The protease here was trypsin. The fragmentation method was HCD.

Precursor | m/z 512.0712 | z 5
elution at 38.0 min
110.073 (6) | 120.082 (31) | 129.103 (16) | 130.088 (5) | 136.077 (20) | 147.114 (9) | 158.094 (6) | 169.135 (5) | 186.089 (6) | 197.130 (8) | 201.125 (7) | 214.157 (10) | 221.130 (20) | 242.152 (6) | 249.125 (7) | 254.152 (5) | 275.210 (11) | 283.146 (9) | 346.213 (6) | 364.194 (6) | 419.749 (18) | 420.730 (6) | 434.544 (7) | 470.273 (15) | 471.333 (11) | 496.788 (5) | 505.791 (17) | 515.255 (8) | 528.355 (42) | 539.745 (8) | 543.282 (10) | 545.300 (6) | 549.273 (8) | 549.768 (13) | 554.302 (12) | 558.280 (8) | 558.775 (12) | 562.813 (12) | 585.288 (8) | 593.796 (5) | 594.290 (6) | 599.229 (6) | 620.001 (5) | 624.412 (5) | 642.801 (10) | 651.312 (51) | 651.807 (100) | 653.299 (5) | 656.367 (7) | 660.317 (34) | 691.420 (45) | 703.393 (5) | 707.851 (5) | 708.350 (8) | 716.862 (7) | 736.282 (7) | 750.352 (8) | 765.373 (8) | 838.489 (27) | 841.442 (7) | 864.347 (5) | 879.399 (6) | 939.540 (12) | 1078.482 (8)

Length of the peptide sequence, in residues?
23 residues long.

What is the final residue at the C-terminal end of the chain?
It is lysine (K).

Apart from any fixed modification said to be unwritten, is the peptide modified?
No, nothing to report.

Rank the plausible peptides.
QLTLQHHMGSADLNATFYGPVKK
Probability: 99%

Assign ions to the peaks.
* 147.114 = y1
* 275.210 = y2
* 471.333 = y4
* 528.355 = y5
* 691.420 = y6
* 346.213 = y6^2
* 838.489 = y7
* 419.749 = y7^2
* 939.540 = y8
* 470.273 = y8^2
* 505.791 = y9^2
* 562.813 = y10^2
* 242.152 = b2
* 660.317 = b12^2
* 716.862 = b13^2
* 129.103 = y1-H2O
* 130.088 = y1-NH3
* 496.788 = y9-H2O^2
* 554.302 = y10-NH3^2
* 703.393 = b6-H2O
* 841.442 = b7-NH3
* 420.730 = b7-H2O^2
* 515.255 = b9-NH3^2
* 558.280 = b10-H2O^2
* 558.775 = b10-NH3^2
* 593.796 = b11-H2O^2
* 594.290 = b11-NH3^2
* 651.312 = b12-H2O^2
* 651.807 = b12-NH3^2
* 707.851 = b13-H2O^2
* 708.350 = b13-NH3^2
* 765.373 = b14-NH3^2
* 214.157 = a2
* 158.094 = NA-CO internal
* 169.135 = PV-CO internal
* 186.089 = NA internal
* 197.130 = PV internal
* 221.130 = TF-CO internal
* 249.125 = TF internal
* 254.152 = GPV internal
* 110.073 = imm H
* 120.082 = imm F
* 136.077 = imm Y

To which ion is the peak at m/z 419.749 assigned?
At m/z 419.749: y7^2, corresponding to the last 7 residues (FYGPVKK), charge 2+.

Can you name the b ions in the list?
b2, b12 and b13.

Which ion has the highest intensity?
m/z 651.807: b12-NH3^2, the first 12 residues (QLTLQHHMGSAD), charge 2+ after loss of ammonia.

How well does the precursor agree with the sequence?
Expected m/z 512.0664; deviation +9.4 ppm.